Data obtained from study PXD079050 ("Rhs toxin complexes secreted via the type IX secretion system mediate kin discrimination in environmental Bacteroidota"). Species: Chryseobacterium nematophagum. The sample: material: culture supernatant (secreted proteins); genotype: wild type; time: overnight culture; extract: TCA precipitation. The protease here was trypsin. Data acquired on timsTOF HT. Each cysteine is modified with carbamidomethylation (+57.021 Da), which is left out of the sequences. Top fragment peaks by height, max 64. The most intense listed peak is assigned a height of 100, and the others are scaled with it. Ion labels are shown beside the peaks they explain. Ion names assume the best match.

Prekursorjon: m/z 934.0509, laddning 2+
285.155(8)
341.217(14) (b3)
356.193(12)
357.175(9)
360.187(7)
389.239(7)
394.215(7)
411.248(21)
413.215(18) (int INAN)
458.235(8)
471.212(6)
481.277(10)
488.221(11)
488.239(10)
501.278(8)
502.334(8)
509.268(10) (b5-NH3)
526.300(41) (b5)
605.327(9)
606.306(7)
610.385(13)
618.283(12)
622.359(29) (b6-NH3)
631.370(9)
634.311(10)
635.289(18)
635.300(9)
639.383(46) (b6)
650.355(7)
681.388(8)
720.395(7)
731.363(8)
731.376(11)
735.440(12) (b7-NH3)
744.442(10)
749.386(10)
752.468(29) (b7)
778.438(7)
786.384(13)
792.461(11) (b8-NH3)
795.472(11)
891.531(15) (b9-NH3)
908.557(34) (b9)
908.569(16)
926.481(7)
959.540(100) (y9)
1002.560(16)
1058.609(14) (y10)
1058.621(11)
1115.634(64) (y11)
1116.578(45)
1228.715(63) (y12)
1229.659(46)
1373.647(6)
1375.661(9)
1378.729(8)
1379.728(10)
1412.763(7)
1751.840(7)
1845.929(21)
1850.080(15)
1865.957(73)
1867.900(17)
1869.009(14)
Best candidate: LINANILGVPLETIATSK [90%]
Chemical formula: C84H147N21O26
Error: +2.5 ppm
Share of listed intensity explained: 44%
Bonds covered: 6 of 17
Protein match: RHS repeat protein (D1632_02290, A0A3M7LE58)
Residues: 591-608
Observed mass: 1866.087 Da
Order taken from the database: L1-N3, A4-N5, P10-K18